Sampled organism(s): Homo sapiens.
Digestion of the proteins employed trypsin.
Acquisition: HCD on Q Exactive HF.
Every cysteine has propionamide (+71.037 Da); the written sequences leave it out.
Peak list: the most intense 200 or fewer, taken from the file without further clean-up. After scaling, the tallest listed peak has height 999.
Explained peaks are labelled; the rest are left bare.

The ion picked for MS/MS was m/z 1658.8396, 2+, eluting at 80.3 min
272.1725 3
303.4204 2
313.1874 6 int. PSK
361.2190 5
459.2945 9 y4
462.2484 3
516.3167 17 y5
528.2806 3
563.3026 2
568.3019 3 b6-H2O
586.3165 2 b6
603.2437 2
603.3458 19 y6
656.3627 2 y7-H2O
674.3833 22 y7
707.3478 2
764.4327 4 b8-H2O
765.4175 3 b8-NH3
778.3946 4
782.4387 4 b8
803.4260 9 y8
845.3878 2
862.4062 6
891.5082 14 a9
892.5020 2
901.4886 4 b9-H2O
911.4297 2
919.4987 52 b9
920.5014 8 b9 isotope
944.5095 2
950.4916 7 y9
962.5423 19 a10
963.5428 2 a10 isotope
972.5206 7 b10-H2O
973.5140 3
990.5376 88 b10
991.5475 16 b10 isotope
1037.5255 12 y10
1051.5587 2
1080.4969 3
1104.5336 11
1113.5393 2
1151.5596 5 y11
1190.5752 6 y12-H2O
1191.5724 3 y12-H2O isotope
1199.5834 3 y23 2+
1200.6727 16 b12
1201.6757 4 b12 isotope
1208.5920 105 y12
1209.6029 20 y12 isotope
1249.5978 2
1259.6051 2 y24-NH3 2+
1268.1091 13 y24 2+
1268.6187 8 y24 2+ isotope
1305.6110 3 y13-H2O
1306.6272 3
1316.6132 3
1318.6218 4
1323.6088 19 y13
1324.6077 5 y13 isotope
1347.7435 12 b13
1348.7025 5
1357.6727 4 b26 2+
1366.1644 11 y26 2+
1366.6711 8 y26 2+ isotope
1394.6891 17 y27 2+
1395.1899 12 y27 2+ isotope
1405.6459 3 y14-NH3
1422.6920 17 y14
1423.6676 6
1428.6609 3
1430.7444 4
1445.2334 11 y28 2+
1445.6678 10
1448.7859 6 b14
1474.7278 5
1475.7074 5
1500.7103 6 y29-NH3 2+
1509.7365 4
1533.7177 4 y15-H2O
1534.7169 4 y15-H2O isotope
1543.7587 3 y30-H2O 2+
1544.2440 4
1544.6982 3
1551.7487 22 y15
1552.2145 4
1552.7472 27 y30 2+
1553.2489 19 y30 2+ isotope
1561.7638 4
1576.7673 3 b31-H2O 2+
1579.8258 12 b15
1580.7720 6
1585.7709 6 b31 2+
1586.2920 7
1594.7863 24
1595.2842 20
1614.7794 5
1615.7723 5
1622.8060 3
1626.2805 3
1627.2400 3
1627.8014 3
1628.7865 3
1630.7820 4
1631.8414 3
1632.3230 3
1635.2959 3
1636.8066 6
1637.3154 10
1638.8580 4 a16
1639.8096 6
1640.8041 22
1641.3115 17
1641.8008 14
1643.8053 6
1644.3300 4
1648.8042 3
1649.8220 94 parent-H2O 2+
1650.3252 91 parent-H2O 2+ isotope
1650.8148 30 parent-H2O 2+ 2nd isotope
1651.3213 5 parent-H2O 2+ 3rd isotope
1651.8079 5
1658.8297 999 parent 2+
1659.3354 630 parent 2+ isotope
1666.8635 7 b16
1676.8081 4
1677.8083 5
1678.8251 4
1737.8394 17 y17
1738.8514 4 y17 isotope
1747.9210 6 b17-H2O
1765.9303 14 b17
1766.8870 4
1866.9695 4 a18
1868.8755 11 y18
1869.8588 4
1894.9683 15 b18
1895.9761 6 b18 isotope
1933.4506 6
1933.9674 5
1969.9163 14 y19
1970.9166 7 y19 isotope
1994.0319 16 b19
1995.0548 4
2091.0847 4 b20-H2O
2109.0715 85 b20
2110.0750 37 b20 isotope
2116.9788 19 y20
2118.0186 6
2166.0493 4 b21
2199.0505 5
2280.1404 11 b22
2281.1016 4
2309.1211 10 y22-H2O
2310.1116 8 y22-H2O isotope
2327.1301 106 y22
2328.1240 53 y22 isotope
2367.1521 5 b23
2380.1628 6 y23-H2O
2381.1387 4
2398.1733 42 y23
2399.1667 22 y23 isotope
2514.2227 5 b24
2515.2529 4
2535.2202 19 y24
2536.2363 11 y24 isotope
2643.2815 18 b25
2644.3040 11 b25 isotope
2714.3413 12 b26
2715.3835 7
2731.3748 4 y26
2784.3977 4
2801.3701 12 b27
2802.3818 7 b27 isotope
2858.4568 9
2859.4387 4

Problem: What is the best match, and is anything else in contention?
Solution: LVSQTGPVHAPIFTMSVEVDGNSFEASGPSKK [99%]

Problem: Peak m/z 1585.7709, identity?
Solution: It is b31 2+ at m/z 1585.7709: the first 31 residues (LVSQTGPVHAPIFTMSVEVDGNSFEASGPSK), charge 2+.